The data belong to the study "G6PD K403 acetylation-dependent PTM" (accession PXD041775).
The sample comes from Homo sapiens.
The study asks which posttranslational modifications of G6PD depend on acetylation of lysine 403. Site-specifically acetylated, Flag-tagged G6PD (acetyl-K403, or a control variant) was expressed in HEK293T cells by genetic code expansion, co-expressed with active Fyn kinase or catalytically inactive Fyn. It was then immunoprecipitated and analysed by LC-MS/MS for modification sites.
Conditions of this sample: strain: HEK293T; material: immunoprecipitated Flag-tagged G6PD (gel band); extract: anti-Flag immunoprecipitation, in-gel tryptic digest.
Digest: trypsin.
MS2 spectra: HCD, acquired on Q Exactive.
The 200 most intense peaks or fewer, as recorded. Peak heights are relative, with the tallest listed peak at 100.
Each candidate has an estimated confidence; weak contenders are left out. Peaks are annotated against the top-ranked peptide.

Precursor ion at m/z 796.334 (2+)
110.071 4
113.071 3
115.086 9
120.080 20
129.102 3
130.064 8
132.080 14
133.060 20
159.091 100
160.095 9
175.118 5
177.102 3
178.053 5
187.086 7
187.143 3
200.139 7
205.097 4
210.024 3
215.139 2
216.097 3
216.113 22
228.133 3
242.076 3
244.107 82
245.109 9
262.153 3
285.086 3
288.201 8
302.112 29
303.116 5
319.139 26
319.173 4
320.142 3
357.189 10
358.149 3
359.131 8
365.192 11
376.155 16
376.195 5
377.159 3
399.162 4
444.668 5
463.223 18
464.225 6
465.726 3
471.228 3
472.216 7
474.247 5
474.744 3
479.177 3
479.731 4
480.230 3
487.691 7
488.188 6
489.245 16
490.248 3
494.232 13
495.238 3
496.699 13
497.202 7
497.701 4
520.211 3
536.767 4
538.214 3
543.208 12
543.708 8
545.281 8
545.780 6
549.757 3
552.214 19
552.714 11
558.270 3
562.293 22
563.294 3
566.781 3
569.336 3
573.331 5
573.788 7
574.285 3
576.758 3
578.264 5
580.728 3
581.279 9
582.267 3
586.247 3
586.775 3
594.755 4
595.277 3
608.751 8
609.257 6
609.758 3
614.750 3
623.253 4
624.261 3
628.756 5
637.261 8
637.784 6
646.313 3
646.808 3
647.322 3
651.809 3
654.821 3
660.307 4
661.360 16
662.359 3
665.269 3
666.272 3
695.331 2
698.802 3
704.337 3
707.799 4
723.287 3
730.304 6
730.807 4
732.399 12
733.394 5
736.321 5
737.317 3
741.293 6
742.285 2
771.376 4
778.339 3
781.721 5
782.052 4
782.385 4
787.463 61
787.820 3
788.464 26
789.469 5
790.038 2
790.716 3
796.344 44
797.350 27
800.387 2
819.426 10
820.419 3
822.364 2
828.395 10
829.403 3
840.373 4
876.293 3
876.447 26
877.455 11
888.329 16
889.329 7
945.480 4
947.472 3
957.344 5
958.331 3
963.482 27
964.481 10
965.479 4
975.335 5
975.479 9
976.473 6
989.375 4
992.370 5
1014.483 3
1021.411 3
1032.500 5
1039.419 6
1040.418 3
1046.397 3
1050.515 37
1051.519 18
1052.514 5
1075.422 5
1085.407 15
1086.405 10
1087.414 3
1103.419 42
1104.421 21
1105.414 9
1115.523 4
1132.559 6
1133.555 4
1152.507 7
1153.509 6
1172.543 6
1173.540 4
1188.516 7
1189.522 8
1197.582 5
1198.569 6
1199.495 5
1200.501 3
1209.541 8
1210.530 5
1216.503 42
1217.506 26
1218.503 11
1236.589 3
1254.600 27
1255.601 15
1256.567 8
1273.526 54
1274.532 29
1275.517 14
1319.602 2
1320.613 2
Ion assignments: 133.060 = y1 +N | 319.139 = y2 +W | 376.155 = y3 +G | 489.245 = y4 +I | 704.337 = y6 +SQ | 228.133 = b2 +NI | 365.192 = b3 +H | 494.232 = b4 +E | 741.293 = b6 +SC[Carbamidomethyl] | 888.329 = b7 +M[Oxidation] | 444.668 = b7++ | 1103.419 = b9 +SQ | 552.214 = b9++ | 1216.503 = b10 +I | 608.751 = b10++ | 1273.526 = b11 +G | 637.261 = b11++ | 730.304 = b12++ +W | 302.112 = y2-NH3 | 358.149 = y3-H2O | 359.131 = y3-NH3 | 472.216 = y4-NH3 | 723.287 = b6-H2O | 957.344 = b8-H2O | 958.331 = b8-NH3 | 479.177 = b8-H2O++ | 1039.419 = b9-CH4SO | 1085.407 = b9-H2O | 543.208 = b9-H2O++ | 1152.507 = b10-CH4SO | 628.756 = b11-NH3++ | 200.139 = a2 | 1075.422 = a9 | 787.820 = p-NH3++ | 216.097 = internal-SQ | 216.113 = internal-GW-CO | 244.107 = internal-GW | 357.189 = internal-IGW | 110.071 = immonium H | 159.091 = immonium W | 160.095 = immonium W isotope | 245.109 = internal-GW isotope | 303.116 = y2-NH3 isotope | 320.142 = y2 isotope | 377.159 = y3 isotope | 490.248 = y4 isotope | 495.238 = b4 isotope | 543.708 = b9-H2O++ isotope | 552.714 = b9++ isotope | 609.257 = b10++ isotope | 609.758 = b10++ 2nd isotope | 730.807 = b12++ isotope | 889.329 = b7 isotope | 1040.418 = b9-CH4SO isotope | 1086.405 = b9-H2O isotope | 1087.414 = b9-H2O 2nd isotope | 1104.421 = b9 isotope | 1153.509 = b10-CH4SO isotope | 1217.506 = b10 isotope | 1218.503 = b10 2nd isotope | 1274.532 = b11 isotope
Rank 1: NIHESC[Carbamidomethyl]M[Oxidation]SQIGWN
Confidence: confident, 99%
Next best: n/a
Molecular formula: C65H98N20O23S2
Monoisotopic mass: 1590.6555 Da
Matched intensity: 46%
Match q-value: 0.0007
From protein: Glucose-6-phosphate 1-dehydrogenase (G6PD, P11413)
Protein positions: 153-165
Organism: Homo sapiens
Peptide ends: one end was not made by the enzyme
Residues the ladder does not order: N1-I2, S5-C6, S8-Q9